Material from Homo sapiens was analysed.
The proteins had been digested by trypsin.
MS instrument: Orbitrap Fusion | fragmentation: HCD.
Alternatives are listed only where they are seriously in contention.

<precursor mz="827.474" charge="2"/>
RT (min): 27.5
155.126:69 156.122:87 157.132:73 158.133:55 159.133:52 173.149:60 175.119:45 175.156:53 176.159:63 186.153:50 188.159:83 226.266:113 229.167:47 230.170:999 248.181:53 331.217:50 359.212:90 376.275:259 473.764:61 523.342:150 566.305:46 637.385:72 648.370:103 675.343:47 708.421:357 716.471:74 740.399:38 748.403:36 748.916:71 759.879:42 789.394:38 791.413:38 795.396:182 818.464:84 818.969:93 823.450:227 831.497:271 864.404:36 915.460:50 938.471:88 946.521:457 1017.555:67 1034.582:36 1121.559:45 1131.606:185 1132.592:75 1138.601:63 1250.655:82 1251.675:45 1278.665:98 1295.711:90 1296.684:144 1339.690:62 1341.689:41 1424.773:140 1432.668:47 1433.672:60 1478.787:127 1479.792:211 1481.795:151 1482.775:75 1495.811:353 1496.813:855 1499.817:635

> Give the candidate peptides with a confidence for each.
[TMT6plex]-EK[TMT6plex]DDANFK[TMT6plex], firm

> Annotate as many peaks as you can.
intact tag 230.170 | b4 946.521 | y4 708.421 | b3 831.497 | y1 376.275 | y5 823.450 | b6 1131.606 | y2 523.342 | y7++ 648.370 | b7 1278.665 | parent-H2O++ isotope 818.969 | b1 359.212 | y6 938.471 | parent-H2O++ 818.464 | b2 716.471 | y3 637.385 | b5 1017.555 | b4++ 473.764 | a1 331.217 | b6++ 566.305

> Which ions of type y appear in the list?
y1, y2, y3, y4, y5, y6 and y7.